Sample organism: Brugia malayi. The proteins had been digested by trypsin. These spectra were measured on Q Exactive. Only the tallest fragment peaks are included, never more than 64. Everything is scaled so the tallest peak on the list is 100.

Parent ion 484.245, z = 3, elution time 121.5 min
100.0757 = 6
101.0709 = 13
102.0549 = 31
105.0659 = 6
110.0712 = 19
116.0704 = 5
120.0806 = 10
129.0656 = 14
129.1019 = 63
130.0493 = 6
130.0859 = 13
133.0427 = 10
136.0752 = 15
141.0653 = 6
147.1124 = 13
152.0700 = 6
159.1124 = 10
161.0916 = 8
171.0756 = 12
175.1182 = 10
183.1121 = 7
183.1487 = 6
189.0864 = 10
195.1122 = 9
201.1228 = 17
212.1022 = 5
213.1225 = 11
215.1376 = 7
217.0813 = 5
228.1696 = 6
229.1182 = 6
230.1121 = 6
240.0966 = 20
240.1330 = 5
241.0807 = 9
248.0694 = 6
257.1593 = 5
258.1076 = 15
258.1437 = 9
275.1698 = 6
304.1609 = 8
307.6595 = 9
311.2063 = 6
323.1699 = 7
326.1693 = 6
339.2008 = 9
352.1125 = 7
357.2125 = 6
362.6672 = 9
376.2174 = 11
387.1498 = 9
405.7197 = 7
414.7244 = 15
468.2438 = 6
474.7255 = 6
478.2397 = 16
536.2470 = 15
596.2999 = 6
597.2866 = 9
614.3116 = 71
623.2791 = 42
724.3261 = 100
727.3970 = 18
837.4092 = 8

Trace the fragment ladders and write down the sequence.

Precursor m/z = 484.245, charge = 3+, neutral mass = 1449.713 Da.

For the y series, read from the C-terminus and start from water plus a proton (19.018):
y1 147.1124: +128.0946 = K
y2 275.1698: +128.0574 = Q
y3 376.2174: +101.0476 = T
y4 536.2470: +160.0296 = C(+57.02)
y5 623.2791: +87.0321 = S
y6 724.3261: +101.0470 = T
y7 837.4092: +113.0831 = L/I
What is left from the last y ion to MH+: 613.31 = a stretch of undetermined residues

Starting from a proton (1.007), the b series reads from the N-terminus:
b2 228.1696: +227.1623 = possibly K + V (order not shown)
b3 357.2125: +129.0429 = E
b5 614.3116: +257.0991 = possibly A + W, or C(+57.02) + P, or E + Q (order not shown)
b6 727.3970: +113.0854 = L/I

The steps fix <gap 227.1623>E<gap 257.0991>LTSC[+57.0215]TQK, where a mass stands for residues that they leave open. Any L could be I.

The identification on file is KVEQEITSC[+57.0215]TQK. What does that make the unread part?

227.1623 Da is KV, whose residues add up to 227.163.
257.0991 Da is QE, whose residues add up to 257.101.
Total: 1449.713 Da calculated, 1449.713 Da from the precursor.

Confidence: secure, 99%
Peaks accounted for:
- 101.07: imm Q
- 102.05: imm E
- 129.10: y1-H2O
- 130.09: y1-NH3
- 133.04: imm C(cam)
- 147.11: y1
- 161.09: int(TS-CO)
- 171.08: int(TS-H2O)
- 189.09: int(TS)
- 201.12: int(VE-CO)
- 212.10: int(TQ-H2O)
- 215.14: int(IT)
- 228.17: b2
- 229.12: int(VE)
- 230.11: int(TQ)
- 240.10: int(EQ-H2O)
- 248.07: int(SC[+57.0215])
- 257.16: y2-H2O
- 258.11: int(EQ)
- 258.14: y2-NH3
- 275.17: y2
- 307.66: b5++
- 339.20: b3-H2O
- 357.21: b3
- 362.67: y6++
- 376.22: y3
- 387.15: int(EQE)
- 405.72: b7-H2O++
- 414.72: b7++
- 468.24: b4-NH3
- 474.73: y8-H2O++
- 478.24: precursor-H2O+++
- 536.25: y4
- 596.30: b5-H2O
- 597.29: b5-NH3
- 614.31: b5
- 623.28: y5
- 724.33: y6
- 727.40: b6
- 837.41: y7